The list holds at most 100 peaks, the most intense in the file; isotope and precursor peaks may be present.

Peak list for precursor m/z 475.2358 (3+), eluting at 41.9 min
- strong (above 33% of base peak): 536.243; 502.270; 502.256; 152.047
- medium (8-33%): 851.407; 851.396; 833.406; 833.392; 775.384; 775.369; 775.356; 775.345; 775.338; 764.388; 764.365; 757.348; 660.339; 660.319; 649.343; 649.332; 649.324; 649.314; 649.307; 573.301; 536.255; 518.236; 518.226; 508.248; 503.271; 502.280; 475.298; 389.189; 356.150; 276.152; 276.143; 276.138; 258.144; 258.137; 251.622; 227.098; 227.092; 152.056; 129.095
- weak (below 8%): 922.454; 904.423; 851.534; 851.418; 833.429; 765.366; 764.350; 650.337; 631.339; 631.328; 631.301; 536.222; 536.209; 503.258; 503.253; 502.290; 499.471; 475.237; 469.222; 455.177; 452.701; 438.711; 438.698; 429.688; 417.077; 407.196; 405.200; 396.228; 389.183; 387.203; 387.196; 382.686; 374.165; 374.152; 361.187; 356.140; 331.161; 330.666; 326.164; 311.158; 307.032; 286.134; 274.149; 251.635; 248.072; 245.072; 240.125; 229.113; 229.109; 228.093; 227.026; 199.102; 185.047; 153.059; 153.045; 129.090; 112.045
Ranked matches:
#1 KYDEIDSAPEEK (probable)
Mods: none | Theoretical neutral mass: 1422.6515 Da | Bonds covered: 8 of 11 | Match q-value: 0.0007 | Source protein: Elongation factor Tu, chloroplastic (tufA, P17746) | Protein positions: 46-57 | Species: Chlamydomonas reinhardtii | Measured neutral mass: 1422.686 Da
Ion assignments:
* 251.635 = y4++
* 258.144 = y2-H2O
* 276.152 = y2
* 330.666 = y6++
* 356.150 = PEE internal
* 374.165 = b6-NH3++
* 387.196 = y3-H2O
* 389.183 = b3-H2O
* 405.200 = y3
* 407.196 = b3
* 452.701 = b8-H2O++
* 469.222 = parent-H2O+++
* 502.256 = y4
* 518.226 = b4-H2O
* 536.243 = b4
* 573.301 = y5
* 631.301 = b5-H2O
* 649.314 = b5
* 660.319 = y6
* 757.348 = y7-H2O
* 764.350 = b6
* 775.345 = y7
* 851.396 = b7
* 904.423 = b8-H2O

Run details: The sample derives from Chlamydomonas reinhardtii. The protein sample was treated with trypsin for digestion. Acquisition was done on TripleTOF 5600.